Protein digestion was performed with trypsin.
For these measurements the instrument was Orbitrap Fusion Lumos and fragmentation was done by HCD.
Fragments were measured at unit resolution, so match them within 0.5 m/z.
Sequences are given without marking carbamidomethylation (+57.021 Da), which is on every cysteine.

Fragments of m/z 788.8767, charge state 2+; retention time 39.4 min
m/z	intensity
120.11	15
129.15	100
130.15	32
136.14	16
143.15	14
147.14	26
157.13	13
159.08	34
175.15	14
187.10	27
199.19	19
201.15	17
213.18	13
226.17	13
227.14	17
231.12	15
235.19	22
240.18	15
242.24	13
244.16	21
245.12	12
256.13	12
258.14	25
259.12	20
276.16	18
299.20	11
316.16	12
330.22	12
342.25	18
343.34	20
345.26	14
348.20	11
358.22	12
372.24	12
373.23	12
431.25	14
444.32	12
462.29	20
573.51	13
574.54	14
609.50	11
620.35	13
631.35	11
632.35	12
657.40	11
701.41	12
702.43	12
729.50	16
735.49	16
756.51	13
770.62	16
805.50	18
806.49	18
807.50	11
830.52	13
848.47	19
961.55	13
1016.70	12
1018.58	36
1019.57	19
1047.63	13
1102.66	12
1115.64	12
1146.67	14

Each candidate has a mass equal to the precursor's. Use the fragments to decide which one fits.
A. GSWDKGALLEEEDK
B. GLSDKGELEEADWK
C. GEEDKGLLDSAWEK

C. b and y ions matched: 4 for A, 4 for B and 16 for C.

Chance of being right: 99%
Ion assignments:
129.15,y_1-H2O
147.14,y_1
187.10,b_2
276.16,y_2
316.16,b_3
431.25,b_4
462.29,y_3
620.35,y_5
631.35,y_11^2+
701.41,a_7
729.50,b_7
735.49,y_6
848.47,y_7
961.55,y_8
1018.58,y_9
1019.57,y_9 isotope
1115.64,b_11
1146.67,y_10